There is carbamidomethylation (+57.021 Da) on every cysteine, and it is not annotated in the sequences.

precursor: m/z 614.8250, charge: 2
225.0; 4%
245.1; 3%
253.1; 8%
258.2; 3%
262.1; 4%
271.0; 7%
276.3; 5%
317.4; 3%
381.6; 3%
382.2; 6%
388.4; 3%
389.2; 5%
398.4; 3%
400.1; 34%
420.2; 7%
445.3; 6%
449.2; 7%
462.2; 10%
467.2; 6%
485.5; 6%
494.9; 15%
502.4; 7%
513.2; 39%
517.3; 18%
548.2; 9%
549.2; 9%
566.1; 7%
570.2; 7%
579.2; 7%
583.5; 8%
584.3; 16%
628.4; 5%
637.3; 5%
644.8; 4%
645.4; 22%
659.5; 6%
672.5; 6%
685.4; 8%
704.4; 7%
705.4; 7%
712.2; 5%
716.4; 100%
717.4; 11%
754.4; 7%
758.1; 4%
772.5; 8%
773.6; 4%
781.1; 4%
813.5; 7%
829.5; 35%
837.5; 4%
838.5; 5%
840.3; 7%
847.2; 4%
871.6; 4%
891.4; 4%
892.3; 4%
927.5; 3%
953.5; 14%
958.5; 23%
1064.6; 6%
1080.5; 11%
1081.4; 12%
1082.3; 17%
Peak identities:
- 253.1: b2-H2O
- 258.2: y2-H2O
- 276.3: y2
- 382.2: b3-H2O
- 389.2: y3
- 400.1: b3
- 513.2: b4
- 517.3: y4
- 584.3: b5
- 628.4: y5-NH3
- 645.4: y5
- 716.4: y6
- 717.4: y6 isotope
- 829.5: y7
- 840.3: b7
- 953.5: b8
- 958.5: y8
- 1064.6: b9-H2O
Candidates, best first:
1. (ac)-LDEIAQQIEK: 90%
Mods: acetylation on the N-terminus
Calculated mass: 1227.6347 Da
Share of listed intensity explained: 55%
Bond coverage: 7 of 9
Species: Bacillus subtilis
Observed mass: 1227.635 Da
Order taken from the database: L1-D2, E9-K10

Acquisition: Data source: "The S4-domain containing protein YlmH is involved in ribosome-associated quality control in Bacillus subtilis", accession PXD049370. The sample comes from Bacillus subtilis subsp. subtilis str. 168. Conditions of this sample: strain: 168; material: cells; medium: LB; extract: anti-FLAG affinity pull-down, in-gel tryptic digest. Cleavage enzyme: trypsin. Data acquired on Q Exactive Plus. Fragment tolerance: 0.5 m/z.